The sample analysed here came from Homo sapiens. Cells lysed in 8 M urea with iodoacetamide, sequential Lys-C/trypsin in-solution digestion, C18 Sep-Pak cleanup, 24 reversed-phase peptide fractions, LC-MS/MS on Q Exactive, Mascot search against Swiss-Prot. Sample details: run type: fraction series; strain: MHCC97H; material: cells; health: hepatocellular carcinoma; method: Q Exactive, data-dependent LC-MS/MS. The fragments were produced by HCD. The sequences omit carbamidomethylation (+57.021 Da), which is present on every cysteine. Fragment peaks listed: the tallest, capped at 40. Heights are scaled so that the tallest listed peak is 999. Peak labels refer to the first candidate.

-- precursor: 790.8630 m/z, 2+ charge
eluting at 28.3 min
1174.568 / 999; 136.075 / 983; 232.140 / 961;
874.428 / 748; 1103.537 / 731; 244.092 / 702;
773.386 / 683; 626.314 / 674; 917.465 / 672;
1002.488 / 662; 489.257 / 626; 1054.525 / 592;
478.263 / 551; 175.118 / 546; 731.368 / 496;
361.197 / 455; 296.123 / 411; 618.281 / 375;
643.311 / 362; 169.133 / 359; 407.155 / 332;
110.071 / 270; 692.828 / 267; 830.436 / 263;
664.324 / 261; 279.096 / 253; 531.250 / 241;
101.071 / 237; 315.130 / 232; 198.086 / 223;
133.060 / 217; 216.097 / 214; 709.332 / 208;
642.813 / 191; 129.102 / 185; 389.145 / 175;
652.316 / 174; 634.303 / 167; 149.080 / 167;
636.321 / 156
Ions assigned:
y1 175.118
y2 361.197
y3 489.257
y4 626.314
y5 773.386
y6 874.428
y7 1002.488
y8 1103.537
y9 1174.568
y11(2+) 709.332
b2 279.096
b3 407.155
y10-H2O(2+) 642.813
y10-NH3(2+) 643.311
b3-H2O 389.145
internal N(deam)Q-CO 216.097
internal N(deam)Q 244.092
internal N(deam)QA 315.130
imm Q 101.071
imm H 110.071
imm Y 136.075
ID: YN(deam)QATQTFHQWR (good)
Theoretical neutral mass: 1579.7168 Da
Intensity explained: 60%
Backbone bonds with an ion: 11 of 11
Observed mass: 1579.711 Da
Order not fixed by the main ion series: none